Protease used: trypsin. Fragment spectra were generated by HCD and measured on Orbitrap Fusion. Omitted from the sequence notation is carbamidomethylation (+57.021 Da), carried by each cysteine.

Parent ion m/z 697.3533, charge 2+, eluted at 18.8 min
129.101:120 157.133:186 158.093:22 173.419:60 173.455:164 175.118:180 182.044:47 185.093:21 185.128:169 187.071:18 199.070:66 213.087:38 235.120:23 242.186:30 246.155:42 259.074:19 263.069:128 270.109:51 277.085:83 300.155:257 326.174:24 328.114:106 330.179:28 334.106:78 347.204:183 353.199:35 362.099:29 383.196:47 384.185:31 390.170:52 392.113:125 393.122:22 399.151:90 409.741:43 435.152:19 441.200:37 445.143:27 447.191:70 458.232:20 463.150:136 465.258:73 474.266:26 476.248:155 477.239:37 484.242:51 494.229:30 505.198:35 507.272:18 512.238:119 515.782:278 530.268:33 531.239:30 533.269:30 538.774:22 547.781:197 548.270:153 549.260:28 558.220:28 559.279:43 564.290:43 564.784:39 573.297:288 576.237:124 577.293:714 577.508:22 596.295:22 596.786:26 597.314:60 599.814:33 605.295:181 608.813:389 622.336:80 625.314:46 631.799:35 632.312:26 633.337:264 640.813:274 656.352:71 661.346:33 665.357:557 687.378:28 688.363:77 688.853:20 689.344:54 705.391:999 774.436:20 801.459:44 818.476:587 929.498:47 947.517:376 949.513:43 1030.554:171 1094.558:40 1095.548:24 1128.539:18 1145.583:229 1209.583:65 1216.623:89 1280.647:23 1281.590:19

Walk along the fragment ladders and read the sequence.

A neutral mass of 1392.692 Da follows from the precursor at m/z 697.3533 with charge 2+.

The y-ion series, read from the C-terminus, with a start of 19.018 (water plus a proton):
y1 175.118: +156.100 = R
y2 246.155: +71.037 = A
y3 347.204: +101.049 = T
y4 476.248: +129.044 = E
y5 577.293: +101.045 = T
y6 705.391: +128.098 = K
y7 818.476: +113.085 = L/I
y8 947.517: +129.041 = E
y9 1094.558: +147.041 = M(+15.99)
y10 1209.583: +115.025 = D
What is left from the last y ion to MH+: 184.12 = a gap (could be A + L/I, in either order)

b series, N-terminal end first, starting from the mass of a proton (1.007):
b2 185.128: +184.121 = a gap (could be A + L/I, in either order)
b3 300.155: +115.027 = D
b4 447.191: +147.036 = M(+15.99)
b5 576.237: +129.046 = E

What the steps support is {184.121}DM[+15.9949]ELKTETAR; they leave the rest open. Read L as L or I.

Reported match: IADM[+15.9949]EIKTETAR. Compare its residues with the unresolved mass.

Gap 184.121 -> IA (184.121)
Calculated mass 1392.692 Da; observed 1392.692 Da.

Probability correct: 0.99
Peak annotations:
y6: 705.391
y5: 577.293
y7: 818.476
precursor-64^2+: 665.357
y11-64^2+: 608.813
y8: 947.517
y10-64^2+: 573.297
y9-64^2+: 515.782
y11^2+: 640.813
b3: 300.155
y10-64: 1145.583
y9^2+: 547.781
a2: 157.133
y3: 347.204
y10^2+: 605.295
y1: 175.118
y9-64: 1030.554
b2: 185.128
y4: 476.248
internal ADM[+15.9949]E: 463.150
internal DM[+15.9949]: 263.069
internal DM[+15.9949]E: 392.113
b5: 576.237
b5-64: 512.238
y11-64: 1216.623
internal M[+15.9949]E: 277.085
internal ADM[+15.9949]: 334.106
y6-17: 688.363
y8-18^2+: 465.258
b4: 447.191
y10: 1209.583
internal M[+15.9949]EI: 390.170
y8-18: 929.498
b4-64: 383.196
y7^2+: 409.741
y5-18: 559.279
y2: 246.155
y9: 1094.558
internal DM[+15.9949]EI: 505.198
y6^2+: 353.199
y11-18^2+: 631.799
internal IK: 242.186
b5-18: 558.220
y6-18: 687.378
y3-17: 330.179
y8^2+: 474.266
y10-17^2+: 596.786
y9-18^2+: 538.774
y1-17: 158.093
y10-18^2+: 596.295
y4-18: 458.232
internal M[+15.9949]E-18: 259.074
internal AD: 187.071